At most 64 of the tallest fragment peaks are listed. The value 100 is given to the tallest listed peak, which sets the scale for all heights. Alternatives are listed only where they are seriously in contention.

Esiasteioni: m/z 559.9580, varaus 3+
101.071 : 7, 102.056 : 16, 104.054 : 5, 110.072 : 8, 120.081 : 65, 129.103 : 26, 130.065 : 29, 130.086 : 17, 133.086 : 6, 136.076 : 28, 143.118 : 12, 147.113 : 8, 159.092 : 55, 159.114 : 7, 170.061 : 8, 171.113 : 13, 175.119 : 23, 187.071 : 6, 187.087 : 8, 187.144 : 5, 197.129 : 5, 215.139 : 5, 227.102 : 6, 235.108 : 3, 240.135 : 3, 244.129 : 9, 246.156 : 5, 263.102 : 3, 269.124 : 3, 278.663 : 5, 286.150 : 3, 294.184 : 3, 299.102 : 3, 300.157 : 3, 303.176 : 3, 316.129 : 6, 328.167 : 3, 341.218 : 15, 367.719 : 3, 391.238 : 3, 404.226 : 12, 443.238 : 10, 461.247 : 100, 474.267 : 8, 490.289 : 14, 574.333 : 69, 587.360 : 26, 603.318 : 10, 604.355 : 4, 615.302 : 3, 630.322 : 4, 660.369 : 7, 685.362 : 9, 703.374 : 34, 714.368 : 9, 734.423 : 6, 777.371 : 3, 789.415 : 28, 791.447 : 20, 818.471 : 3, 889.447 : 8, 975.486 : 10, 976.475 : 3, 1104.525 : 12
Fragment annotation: {"y1": 175.12, "y2": 303.18, "y3": 404.23, "y4": 461.25, "y5": 574.33, "y6": 703.37, "y7": 889.45, "b2": 244.13, "b6": 660.37, "b7": 789.42, "b8": 975.49, "b9": 1104.53, "y2-NH3": 286.15, "y4-H2O": 443.24, "y5-H2O++": 278.66, "y6-H2O": 685.36, "b2-NH3": 227.10, "internal IG-CO": 143.12, "internal IG": 171.11, "internal GE": 187.07, "internal DF-CO": 235.11, "internal DF": 263.10, "internal IGE": 300.16, "internal EW": 316.13, "imm(Q)": 101.07, "imm(E)": 102.06, "imm(F)": 120.08, "imm(W)": 159.09}
Plausible peptides:
1. KDFVIGEWEIGTQR, secure, 99%
Intensity explained: 63%; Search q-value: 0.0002; Protein match: Heat shock protein, putative (Tb10.389.0880, Q388X2); Residues: 476-489; Protein's organism: Trypanosoma brucei; Measured neutral mass: 1676.852 Da

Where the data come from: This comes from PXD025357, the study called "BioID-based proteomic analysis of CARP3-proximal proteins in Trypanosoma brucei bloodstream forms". Sample origin: Trypanosoma brucei. Recorded for this sample: material: cells; time: bloodstream form. Proteins were cut into peptides with trypsin. Measured on Q Exactive. Note that fragments of known charge are reported as if singly charged.